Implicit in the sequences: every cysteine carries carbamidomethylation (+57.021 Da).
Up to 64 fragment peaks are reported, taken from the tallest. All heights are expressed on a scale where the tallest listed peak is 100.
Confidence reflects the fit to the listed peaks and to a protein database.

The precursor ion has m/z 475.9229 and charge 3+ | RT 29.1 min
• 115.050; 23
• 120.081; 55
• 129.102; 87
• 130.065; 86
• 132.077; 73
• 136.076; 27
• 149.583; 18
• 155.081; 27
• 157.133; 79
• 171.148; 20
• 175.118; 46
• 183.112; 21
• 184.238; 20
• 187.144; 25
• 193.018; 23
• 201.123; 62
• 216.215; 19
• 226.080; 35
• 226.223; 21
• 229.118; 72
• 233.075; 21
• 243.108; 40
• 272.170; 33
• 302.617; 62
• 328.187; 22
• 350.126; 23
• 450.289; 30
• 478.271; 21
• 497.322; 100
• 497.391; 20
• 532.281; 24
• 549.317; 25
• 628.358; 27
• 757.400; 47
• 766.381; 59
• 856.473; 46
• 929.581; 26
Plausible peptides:
  NQVEVVEMPKPR 0.99
Mods: none; Bond coverage: 8 of 11; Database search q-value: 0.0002; From protein: Alcohol dehydrogenase-like N-terminal domain-containing protein (ASPBRDRAFT_45633, A0A1L9UCB3); Residues whose order the peaks leave open: N1-Q2, V3-E4, P9-K10
Marked peaks:
175.118 y1
272.170 y2
497.322 y4
628.358 y5
757.400 y6
856.473 y7
478.271 y8^2
243.108 b2
226.080 b2-17
328.187 int(VEV)

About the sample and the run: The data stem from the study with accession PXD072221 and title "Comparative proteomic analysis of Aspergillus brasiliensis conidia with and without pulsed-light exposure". The sample was prepared from Aspergillus brasiliensis CBS 101740. The sample: strain: CBS 101740; material: conidia; treatment: pulsed light; dose: 1.24 J/cm2. Proteins were subjected to digestion with trypsin. Data were collected on Q Exactive HF.